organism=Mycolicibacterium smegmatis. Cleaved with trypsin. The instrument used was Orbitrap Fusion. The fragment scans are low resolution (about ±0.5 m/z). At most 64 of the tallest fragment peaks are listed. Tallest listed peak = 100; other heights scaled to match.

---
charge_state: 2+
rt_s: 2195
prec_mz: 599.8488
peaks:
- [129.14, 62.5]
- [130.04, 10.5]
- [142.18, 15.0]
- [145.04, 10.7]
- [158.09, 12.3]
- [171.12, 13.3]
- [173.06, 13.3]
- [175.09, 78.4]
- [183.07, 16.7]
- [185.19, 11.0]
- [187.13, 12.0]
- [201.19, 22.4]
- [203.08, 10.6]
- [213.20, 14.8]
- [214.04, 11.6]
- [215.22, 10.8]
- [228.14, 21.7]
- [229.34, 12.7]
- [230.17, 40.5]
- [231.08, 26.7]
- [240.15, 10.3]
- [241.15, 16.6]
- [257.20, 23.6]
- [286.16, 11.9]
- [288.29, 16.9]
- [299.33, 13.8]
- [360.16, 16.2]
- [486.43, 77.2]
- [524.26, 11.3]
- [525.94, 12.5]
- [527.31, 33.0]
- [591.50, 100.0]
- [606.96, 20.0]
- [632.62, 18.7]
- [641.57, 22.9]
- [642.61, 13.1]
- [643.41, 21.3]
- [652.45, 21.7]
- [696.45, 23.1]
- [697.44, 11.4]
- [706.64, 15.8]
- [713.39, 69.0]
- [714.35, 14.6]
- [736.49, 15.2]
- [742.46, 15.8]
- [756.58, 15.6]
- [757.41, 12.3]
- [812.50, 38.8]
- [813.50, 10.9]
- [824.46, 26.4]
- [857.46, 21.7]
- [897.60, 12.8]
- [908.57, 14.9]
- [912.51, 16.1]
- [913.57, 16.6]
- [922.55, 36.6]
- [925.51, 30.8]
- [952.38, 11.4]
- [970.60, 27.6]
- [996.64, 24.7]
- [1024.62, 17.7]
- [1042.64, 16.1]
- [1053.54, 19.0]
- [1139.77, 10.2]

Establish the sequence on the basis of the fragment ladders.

With m/z 599.8488 and charge 2+, the precursor has a neutral mass of 1197.683 Da.

y-ion series, C-terminus onward, starting at 19.018 (water plus a proton):
y1 175.09: +156.07 = R
y? 486.43: +311.34 = a gap of unknown composition
y? 913.57: +427.14 = a gap of unknown composition
y? 1042.64: +129.07 = E
Last y ion to whole peptide (MH+): 156.05 = R

From a start of one proton (1.007), the b ions read from the N-terminal end:
b2 286.16: +285.15 = possibly E + R, or V + W
b4 527.31: +241.15 = possibly K/Q + L/I
b? 713.39: +186.08 = possibly W, or A + D, or E + G, or S + V
b? 812.50: +99.11 = V
b? 925.51: +113.01 = L/I
b? 1024.62: +99.11 = V
Remaining mass between the last b ion and MH+ - H2O: 156.06 = R

Putting the steps together: RE[gap 241.15][gap 186.08]VLVR. This is not a full sequence. Leu and Ile weigh the same, so both are written L.

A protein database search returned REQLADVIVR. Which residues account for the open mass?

Gap 241.15 -> QL (241.143)
Gap 186.08 -> AD (186.064)
Its calculated mass is 1197.683 Da, and the precursor gives 1197.683.

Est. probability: 99%
Identified fragments:
m/z 175.09: y1
m/z 486.43: y4
m/z 713.39: b6
m/z 129.14: a1
m/z 812.50: b7
m/z 527.31: b4
m/z 925.51: b8
m/z 996.64: a9
m/z 257.20: y2-NH3
m/z 696.45: b6-NH3
m/z 1024.62: b9
m/z 913.57: y8
m/z 1042.64: y9
m/z 908.57: b8-NH3
m/z 714.35: b6 isotope
m/z 158.09: y1-NH3
m/z 286.16: b2
m/z 697.44: b6-NH3 isotope
m/z 813.50: b7 isotope